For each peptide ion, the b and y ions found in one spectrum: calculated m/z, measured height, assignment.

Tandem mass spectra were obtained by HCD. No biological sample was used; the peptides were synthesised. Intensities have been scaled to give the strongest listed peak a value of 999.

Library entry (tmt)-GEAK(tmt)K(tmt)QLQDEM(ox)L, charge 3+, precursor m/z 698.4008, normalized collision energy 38
132.102 (100) "y1";
279.137 (400) "y2";
287.192 (200) "b1";
416.234 (500) "b2";
422.768 (100) "b4++";
487.271 (100) "b3";
601.397 (300) "b5++";
665.427 (700) "b6++";
721.969 (400) "b7++";
785.998 (400) "b8++";
843.511 (999) "b9++";
908.033 (800) "b10++"

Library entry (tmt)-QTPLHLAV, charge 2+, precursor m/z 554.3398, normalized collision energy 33
189.123 (10) "y2";
358.229 (10) "b1";
403.740 (999) "b5++";
439.266 (30) "y4";
459.276 (40) "b2";
460.282 (320) "b6++";
495.800 (210) "b7++";
669.413 (430) "b4";
806.472 (60) "b5"

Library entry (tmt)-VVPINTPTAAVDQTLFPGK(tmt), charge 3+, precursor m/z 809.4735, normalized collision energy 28
265.679 (40) "y3++";
329.239 (20) "b1";
339.213 (30) "y4++";
376.276 (40) "y1";
428.307 (130) "b2";
433.297 (40) "y2";
530.350 (999) "y3";
638.444 (30) "b4";
677.418 (430) "y4";
752.487 (50) "b5";
790.502 (120) "y5";
853.534 (160) "b6";
891.550 (50) "y6";
1019.609 (10) "y7";
1051.635 (20) "b8";
1122.672 (40) "b9";
1134.636 (50) "y8";
1193.709 (60) "b10";
1233.704 (10) "y9";
1292.778 (70) "b11";
1407.804 (30) "b12"

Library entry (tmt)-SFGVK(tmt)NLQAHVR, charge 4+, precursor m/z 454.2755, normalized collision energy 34
175.119 (130) "y1";
206.127 (100) "y3++";
241.645 (50) "y4++";
274.187 (100) "y2";
305.675 (10) "y5++";
317.202 (40) "b1";
362.217 (30) "y6++";
411.246 (220) "y3";
464.271 (70) "b2";
482.283 (519) "y4";
489.313 (859) "b5++";
521.292 (519) "b3";
546.334 (999) "b6++";
547.328 (170) "b11+++";
597.867 (60) "y8++";
602.876 (180) "b7++";
610.342 (250) "y5";
666.906 (60) "b8++";
702.424 (20) "b9++";
723.426 (30) "y6";
837.469 (20) "y7"

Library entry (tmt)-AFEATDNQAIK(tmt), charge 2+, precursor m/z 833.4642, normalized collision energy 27
301.207 (20) "b1";
376.276 (999) "y1";
489.360 (280) "y2";
560.397 (240) "y3";
688.456 (110) "y4";
749.403 (180) "b5";
802.498 (859) "y5";
864.430 (769) "b6";
917.525 (140) "y6";
978.473 (80) "b7";
1106.532 (110) "b8";
1177.569 (190) "b9";
1290.653 (240) "b10"

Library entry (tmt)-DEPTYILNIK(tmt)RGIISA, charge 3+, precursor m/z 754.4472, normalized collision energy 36
177.087 (210) "y2";
290.171 (50) "y3";
345.197 (999) "b1";
474.240 (999) "b2";
487.321 (40) "y7++";
543.863 (70) "y8++";
571.292 (40) "b3";
600.885 (90) "y9++";
616.378 (80) "y6";
657.427 (100) "y10++";
672.340 (290) "b4";
713.969 (50) "y11++";
795.501 (50) "y12++";
823.482 (80) "b10++";
835.404 (410) "b5";
846.024 (30) "y13++";
894.551 (480) "y14++";
930.043 (10) "b12++";
948.488 (200) "b6";
959.072 (220) "y15++";
973.636 (60) "y7";
986.585 (30) "b13++";
1043.127 (20) "b14++";
1061.572 (60) "b7";
1086.720 (30) "y8";
1175.615 (40) "b8";
1200.763 (80) "y9";
1313.847 (60) "y10";
1426.931 (10) "y11"

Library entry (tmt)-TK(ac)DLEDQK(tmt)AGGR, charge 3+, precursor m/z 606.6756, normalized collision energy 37
175.119 (210) "y1";
232.140 (30) "y2";
289.162 (60) "y3";
308.679 (40) "b3++";
331.218 (120) "b1";
359.232 (50) "y5++";
360.199 (70) "y4";
423.261 (999) "y6++";
480.775 (200) "y7++";
501.323 (80) "b2";
545.296 (30) "y8++";
601.838 (869) "y9++";
616.350 (709) "b3";
659.352 (60) "y10++";
729.434 (130) "b4";
729.914 (140) "b8++";
744.404 (180) "y11++";
765.432 (120) "b9++";
793.943 (60) "b10++";
822.454 (200) "b11++";
845.515 (50) "y6";
858.477 (120) "b5";
960.542 (40) "y7";
973.504 (330) "b6"